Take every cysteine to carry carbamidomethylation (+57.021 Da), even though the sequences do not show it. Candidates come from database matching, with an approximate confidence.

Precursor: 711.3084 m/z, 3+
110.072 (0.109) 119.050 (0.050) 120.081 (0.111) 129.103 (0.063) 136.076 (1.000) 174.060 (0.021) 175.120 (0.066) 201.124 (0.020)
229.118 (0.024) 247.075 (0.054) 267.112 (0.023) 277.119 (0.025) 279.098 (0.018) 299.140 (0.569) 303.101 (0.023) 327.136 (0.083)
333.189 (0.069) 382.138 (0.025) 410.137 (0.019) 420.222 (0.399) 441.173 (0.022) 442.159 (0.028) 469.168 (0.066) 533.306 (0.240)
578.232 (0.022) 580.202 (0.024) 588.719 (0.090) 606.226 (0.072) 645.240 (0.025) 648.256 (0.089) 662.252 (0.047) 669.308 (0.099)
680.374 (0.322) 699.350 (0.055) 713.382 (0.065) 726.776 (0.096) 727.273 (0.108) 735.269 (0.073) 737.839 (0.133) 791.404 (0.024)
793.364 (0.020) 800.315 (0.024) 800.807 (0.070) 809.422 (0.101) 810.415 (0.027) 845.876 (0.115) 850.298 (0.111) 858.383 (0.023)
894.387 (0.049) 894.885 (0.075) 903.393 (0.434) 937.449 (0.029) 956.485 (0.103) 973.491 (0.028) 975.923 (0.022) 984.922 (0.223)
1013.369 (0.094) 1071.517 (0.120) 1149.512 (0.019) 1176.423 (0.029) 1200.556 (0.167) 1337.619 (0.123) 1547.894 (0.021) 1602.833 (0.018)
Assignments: 175.120 y1+ +R; 333.189 y3+ +GT; 420.222 y4+ +S; 533.306 y5+ +I; 680.374 y6+ +F; 809.422 y7+ +E; 956.485 y8+ +F; 1071.517 y9+ +D; 1200.556 y10+ +E; 1337.619 y11+ +H; 669.308 y11++; 737.839 y12++ +H; 845.876 y14++ +SE; 903.393 y15++ +D; 984.922 y16++ +Y; 327.136 b2+ +YY; 442.159 b3+ +D; 1176.423 b9+; 588.719 b9++; 662.252 b10++ +F; 726.776 b11++ +E; 800.315 b12++ +F; 791.404 y7-H2O+; 793.364 y13-H2O++; 894.387 y15-H2O++; 894.885 y15-NH3++; 975.923 y16-H2O++; 299.140 a2+; 201.124 internal IS; 267.112 internal EH; 277.119 internal FE; 279.098 internal YD; 382.138 internal HED; 469.168 internal DSEH; 110.072 imm. H; 120.081 imm. F; 136.076 imm. Y; 727.273 b11++ 13C
Leading candidate: YYDSEHHEDFEFISGTR (0.99)
Chemical formula: C95H126N24O33
Mass error: +5.4 ppm
Intensity explained: 83%
Bonds covered: 14 of 16
Precursor neutral mass: 2130.903 Da

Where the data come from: Species: Homo sapiens. Which fragmentation method? HCD.